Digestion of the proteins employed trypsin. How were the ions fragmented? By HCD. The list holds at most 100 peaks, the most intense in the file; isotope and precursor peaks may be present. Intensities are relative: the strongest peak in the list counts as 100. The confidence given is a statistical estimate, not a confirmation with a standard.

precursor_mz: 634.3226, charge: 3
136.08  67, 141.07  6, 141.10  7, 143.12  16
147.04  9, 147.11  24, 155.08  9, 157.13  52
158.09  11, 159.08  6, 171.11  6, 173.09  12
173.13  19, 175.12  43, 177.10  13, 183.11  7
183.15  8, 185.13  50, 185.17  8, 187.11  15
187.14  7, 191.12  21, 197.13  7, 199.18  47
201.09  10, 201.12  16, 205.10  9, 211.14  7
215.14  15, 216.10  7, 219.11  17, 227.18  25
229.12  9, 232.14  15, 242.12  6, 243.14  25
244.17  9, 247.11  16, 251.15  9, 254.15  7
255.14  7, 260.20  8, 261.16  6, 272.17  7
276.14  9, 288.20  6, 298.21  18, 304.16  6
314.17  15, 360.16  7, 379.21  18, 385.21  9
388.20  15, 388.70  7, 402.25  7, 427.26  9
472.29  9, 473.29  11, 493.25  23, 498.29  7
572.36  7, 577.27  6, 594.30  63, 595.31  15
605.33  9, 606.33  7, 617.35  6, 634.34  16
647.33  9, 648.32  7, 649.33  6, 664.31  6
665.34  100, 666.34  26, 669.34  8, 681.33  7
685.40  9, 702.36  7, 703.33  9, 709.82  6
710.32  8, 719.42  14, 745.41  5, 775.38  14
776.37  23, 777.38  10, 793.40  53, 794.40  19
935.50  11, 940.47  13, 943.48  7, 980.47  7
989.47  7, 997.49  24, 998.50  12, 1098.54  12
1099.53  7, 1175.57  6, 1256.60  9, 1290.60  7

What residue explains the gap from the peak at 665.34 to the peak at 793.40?
Taking the difference yields 128.06, in agreement with glutamine (Q), residue mass 128.06.

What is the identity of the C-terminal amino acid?
R (arginine).

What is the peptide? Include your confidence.
ALLEAFGTTGFQATNFGR
ID confidence: near certain

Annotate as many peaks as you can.
141.07 = int. GT-H2O; 155.08 = int. AT-H2O; 157.13 = a2+; 158.09 = y1-NH3+; 159.08 = int. GT; 173.09 = int. AT; 175.12 = y1+; 177.10 = int. FG-CO; 185.13 = b2+; 191.12 = int. AF-CO; 199.18 = int. LL-CO; 201.09 = int. EA; 205.10 = int. FG; 215.14 = int. LE-CO; 216.10 = int. TN; 219.11 = int. AF; 227.18 = int. LL; 232.14 = y2+; 243.14 = int. LE; 276.14 = int. FQ; 298.21 = b3+; 314.17 = int. LEA; 379.21 = y3+; 388.20 = y7-H2O++; 388.70 = y7-H2O++ isotope; 427.26 = b4+; 493.25 = y4+; 498.29 = b5+; 577.27 = y5-NH3+; 594.30 = y5+; 647.33 = y6-H2O+; 665.34 = y6+; 666.34 = y6+ isotope; 775.38 = y7-H2O+; 776.37 = y7-NH3+; 777.38 = y7-NH3+ isotope; 793.40 = y7+; 794.40 = y7+ isotope; 940.47 = y8+; 943.48 = b10-H2O+; 980.47 = y9-NH3+; 997.49 = y9+; 998.50 = y9+ isotope; 1098.54 = y10+; 1256.60 = y12+

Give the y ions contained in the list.
y1, y2, y3, y4, y5, y6, y7, y8, y9, y10 and y12.

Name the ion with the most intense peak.
m/z: 665.34 | Ion: y6+ | Description: the last 6 residues (ATNFGR), charge 1+

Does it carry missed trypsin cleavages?
No missed sites.